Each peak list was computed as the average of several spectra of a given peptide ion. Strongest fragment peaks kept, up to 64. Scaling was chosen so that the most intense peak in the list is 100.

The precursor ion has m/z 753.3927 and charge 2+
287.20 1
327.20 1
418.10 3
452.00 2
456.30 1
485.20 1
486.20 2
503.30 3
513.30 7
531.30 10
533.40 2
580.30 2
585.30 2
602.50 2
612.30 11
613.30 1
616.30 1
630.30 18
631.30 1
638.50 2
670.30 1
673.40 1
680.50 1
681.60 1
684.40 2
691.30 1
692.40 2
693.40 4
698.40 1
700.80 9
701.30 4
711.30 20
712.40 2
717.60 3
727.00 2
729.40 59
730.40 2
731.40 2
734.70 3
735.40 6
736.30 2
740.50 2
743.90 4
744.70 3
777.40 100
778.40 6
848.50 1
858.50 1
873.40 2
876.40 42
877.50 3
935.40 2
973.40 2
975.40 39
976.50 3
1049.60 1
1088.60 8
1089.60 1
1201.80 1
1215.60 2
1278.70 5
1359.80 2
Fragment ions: 533.40 [y5], 777.40 [y7], 876.40 [y8], 975.40 [y9], 1088.60 [y10], 418.10 [b4], 531.30 [b5], 630.30 [b6], 729.40 [b7], 973.40 [b9], 1215.60 [b11], 513.30 [b5-H2O], 612.30 [b6-H2O], 711.30 [b7-H2O], 503.30 [a5], 701.30 [a7], 613.30 [b6-H2O isotope], 631.30 [b6 isotope], 712.40 [b7-H2O isotope], 730.40 [b7 isotope], 778.40 [y7 isotope], 877.50 [y8 isotope], 976.50 [y9 isotope], 1089.60 [y10 isotope]
First choice: GSC[Carbamidomethyl]LIVVPFNQGSK (99%)
Mods: carbamidomethylation on C3 | Monoisotopic mass: 1504.7708 Da | Intensity explained: 81% | Protein match: Fatty acid synthase subunit alpha (fas2, Q10289) | Position in protein: 689-702 | Order not fixed by the main ion series: G1-L4, P8-F9, N10-Q11, G12-K14

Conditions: The sample was sourced from Schizosaccharomyces pombe. Fragmentation | CID. The fragment scans are low resolution (about ±0.5 m/z).